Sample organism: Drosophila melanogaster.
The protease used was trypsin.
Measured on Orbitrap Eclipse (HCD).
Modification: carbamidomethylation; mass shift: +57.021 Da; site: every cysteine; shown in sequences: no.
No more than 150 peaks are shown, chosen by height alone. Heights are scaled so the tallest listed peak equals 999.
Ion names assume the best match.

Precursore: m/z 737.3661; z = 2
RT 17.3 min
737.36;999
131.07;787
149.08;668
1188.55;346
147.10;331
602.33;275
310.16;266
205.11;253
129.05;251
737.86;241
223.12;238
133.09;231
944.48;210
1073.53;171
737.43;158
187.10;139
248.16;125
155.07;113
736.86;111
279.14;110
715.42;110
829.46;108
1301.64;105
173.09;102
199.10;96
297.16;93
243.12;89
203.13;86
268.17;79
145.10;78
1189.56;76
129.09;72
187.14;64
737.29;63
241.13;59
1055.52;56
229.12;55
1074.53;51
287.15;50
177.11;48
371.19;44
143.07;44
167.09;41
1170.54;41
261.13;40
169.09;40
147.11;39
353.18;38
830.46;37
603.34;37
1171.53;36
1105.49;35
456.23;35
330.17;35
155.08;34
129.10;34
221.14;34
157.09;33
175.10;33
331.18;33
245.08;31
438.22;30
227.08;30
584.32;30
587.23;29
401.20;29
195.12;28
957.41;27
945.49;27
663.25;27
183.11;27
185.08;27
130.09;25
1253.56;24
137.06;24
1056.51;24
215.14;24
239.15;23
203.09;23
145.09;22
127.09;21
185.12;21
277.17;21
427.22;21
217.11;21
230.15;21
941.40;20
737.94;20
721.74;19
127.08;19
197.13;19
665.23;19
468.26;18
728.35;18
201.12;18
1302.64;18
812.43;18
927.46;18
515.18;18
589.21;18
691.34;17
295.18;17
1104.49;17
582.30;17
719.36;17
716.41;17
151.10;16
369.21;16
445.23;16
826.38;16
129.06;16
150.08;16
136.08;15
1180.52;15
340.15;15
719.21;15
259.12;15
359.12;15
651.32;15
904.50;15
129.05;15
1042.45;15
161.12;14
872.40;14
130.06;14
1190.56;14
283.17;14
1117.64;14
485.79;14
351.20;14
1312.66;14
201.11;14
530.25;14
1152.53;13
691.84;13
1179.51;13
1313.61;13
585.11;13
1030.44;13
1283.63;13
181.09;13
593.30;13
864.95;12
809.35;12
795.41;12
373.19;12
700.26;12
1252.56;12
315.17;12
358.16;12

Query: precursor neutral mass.
1472.718 Da [(m/z − 1.00728) × 2].

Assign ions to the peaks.
129.10: y1-H2O
130.09: y1-NH3
145.10: a2
147.11: y1
155.08: b2-H2O
173.09: b2
230.15: y2-H2O
248.16: y2
268.17: b3-H2O
330.17: int(TLD)
340.15: int(LDE-H2O)
358.16: int(LDE)
359.12: int(EDN)
401.20: b4
530.25: b5
582.30: int(NLK(bio))
584.32: y3-H2O
602.33: y3
603.34: y3 isotope
651.32: y9^2
715.42: y4
716.41: y4 isotope
728.35: precursor-H2O^2
737.36: precursor^2
737.86: precursor^2 isotope
812.43: y5-NH3
829.46: y5
830.46: y5 isotope
872.40: b8
927.46: y6-NH3
944.48: y6
945.49: y6 isotope
1055.52: y7-H2O
1056.51: y7-H2O isotope
1073.53: y7
1074.53: y7 isotope
1170.54: y8-H2O
1171.53: y8-NH3
1188.55: y8
1189.56: y8 isotope
1190.56: y8 2nd isotope
1283.63: y9-H2O
1301.64: y9
1302.64: y9 isotope

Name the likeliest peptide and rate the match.
ATLDEDNLK(bio)TK, 90%

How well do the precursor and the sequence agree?
By calculation the m/z is 737.3663, which means an error of -0.3 ppm.

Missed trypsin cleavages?
No site was missed.